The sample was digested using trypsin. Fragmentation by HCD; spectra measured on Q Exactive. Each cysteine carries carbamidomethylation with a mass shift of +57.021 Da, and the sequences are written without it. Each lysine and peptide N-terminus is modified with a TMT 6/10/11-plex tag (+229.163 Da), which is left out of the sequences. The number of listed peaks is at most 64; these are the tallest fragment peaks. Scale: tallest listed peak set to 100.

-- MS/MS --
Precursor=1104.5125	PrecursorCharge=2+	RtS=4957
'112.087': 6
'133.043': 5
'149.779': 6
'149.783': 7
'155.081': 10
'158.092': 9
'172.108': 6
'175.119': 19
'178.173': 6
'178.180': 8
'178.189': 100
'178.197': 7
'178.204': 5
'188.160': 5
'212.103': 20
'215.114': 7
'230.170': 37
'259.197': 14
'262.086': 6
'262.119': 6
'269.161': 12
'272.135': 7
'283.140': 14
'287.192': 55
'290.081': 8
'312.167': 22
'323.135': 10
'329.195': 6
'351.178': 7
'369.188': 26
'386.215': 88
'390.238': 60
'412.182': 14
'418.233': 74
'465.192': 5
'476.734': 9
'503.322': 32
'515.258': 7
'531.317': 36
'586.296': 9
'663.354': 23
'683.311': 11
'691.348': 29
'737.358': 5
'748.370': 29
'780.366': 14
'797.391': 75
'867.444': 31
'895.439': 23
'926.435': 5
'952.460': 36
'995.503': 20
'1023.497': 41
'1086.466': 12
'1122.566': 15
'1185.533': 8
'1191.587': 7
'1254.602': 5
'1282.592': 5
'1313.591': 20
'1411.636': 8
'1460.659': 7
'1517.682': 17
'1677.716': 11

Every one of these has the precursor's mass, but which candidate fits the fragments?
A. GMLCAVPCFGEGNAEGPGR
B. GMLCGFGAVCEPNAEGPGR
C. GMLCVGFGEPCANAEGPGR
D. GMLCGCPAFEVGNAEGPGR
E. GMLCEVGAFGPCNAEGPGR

Best fit: B
Matches among the b and y ions: 11 for A, 24 for B, 11 for C, 13 for D and 11 for E.

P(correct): 0.99
Assigned peaks: 112.087 -> immonium R-NH3, 133.043 -> immonium C(cam), 155.081 -> int. GP, 158.092 -> y(1)-NH3, 175.119 -> y(1), 212.103 -> int. PN, 215.114 -> y(2)-NH3, 230.170 -> cleaved tag, 259.197 -> a(1), 262.086 -> int. CE-CO, 262.119 -> int. GFG, 283.140 -> int. PNA, 287.192 -> b(1), 290.081 -> int. CE, 312.167 -> y(3)-NH3, 329.195 -> y(3), 369.188 -> y(4)-NH3, 386.215 -> y(4), 390.238 -> a(2), 412.182 -> int. EPNA, 418.233 -> b(2), 503.322 -> a(3), 515.258 -> y(5), 531.317 -> b(3), 586.296 -> y(6), 663.354 -> a(4), 683.311 -> y(7)-NH3, 691.348 -> b(4), 748.370 -> b(5), 780.366 -> y(8)-NH3, 797.391 -> y(8), 867.444 -> a(6), 895.439 -> b(6), 926.435 -> y(9), 952.460 -> b(7), 995.503 -> a(8), 1023.497 -> b(8), 1086.466 -> y(10), 1122.566 -> b(9), 1185.533 -> y(11), 1254.602 -> a(10), 1282.592 -> b(10), 1313.591 -> y(13), 1411.636 -> b(11), 1460.659 -> y(14), 1517.682 -> y(15), 1677.716 -> y(16)